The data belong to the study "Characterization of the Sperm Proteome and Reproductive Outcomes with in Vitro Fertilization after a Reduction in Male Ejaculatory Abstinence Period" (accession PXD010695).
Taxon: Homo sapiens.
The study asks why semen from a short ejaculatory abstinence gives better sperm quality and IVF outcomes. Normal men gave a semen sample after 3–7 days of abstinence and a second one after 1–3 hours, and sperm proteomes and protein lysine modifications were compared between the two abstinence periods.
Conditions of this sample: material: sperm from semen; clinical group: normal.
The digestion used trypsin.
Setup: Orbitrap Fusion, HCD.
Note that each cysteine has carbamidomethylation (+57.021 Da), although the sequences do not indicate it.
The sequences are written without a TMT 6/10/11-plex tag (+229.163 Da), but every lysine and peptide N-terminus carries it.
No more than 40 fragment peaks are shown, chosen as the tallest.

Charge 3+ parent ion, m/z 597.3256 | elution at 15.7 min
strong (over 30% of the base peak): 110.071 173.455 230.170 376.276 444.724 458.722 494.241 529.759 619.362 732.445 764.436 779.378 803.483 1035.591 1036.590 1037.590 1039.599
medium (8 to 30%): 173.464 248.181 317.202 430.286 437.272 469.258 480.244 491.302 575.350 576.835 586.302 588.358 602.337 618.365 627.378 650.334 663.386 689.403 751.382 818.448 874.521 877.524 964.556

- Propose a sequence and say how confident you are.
  YEQEHAAIQDK
Confidence in the match: strong

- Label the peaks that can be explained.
  immonium H: 110.071
tag ion: 230.170
y1: 376.276
b5(2+): 458.722
y2: 491.302
b6(2+): 494.241
b7(2+): 529.759
b8(2+): 586.302
y3-NH3: 602.337
y3: 619.362
b3: 650.334
y4: 732.445
a4: 751.382
b4: 779.378
y5: 803.483
y6: 874.521

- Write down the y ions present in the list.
  y1, y2, y3, y4, y5 and y6.

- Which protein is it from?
  MICOS complex subunit MIC25 (CHCHD6, Q9BRQ6), residues 90 to 100.

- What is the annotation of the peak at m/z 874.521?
  The peak at m/z 874.521 comes from y6, that is, the last 6 residues (AAIQDK), charge 1+.

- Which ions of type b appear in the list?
  b3, b4, b5, b6, b7 and b8.